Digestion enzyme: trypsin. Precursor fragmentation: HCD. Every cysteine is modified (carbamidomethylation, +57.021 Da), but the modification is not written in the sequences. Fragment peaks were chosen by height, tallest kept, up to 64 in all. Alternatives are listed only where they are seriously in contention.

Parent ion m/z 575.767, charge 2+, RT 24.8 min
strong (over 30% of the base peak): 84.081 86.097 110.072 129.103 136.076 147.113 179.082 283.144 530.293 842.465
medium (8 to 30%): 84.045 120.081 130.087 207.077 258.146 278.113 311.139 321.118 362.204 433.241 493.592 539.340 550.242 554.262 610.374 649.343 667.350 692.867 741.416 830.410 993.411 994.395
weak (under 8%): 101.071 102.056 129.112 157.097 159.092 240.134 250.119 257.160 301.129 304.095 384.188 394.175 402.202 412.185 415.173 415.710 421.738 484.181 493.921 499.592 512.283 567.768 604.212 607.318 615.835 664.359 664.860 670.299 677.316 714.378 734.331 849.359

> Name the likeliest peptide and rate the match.
[Carbamyl]-YNYHPASQK
Est. probability: 99%

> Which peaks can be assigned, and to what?
84.05 is immonium Q-NH3 | 84.08 is immonium K-NH3 | 101.07 is immonium Q | 110.07 is immonium H | 129.10 is y1-H2O | 130.09 is y1-NH3 | 136.08 is immonium Y | 147.11 is y1 | 179.08 is a1 | 207.08 is b1 | 250.12 is int NY-CO | 257.16 is y2-H2O | 258.15 is y2-NH3 | 278.11 is int NY | 301.13 is int YH | 304.10 is b2-NH3 | 321.12 is b2 | 362.20 is y3 | 384.19 is int PASQ | 415.17 is int NYH | 415.71 is y7²⁺ | 433.24 is y4 | 484.18 is b3 | 512.28 is y5-H2O | 530.29 is y5 | 604.21 is b4-NH3 | 649.34 is y6-H2O | 667.35 is y6 | 830.41 is y7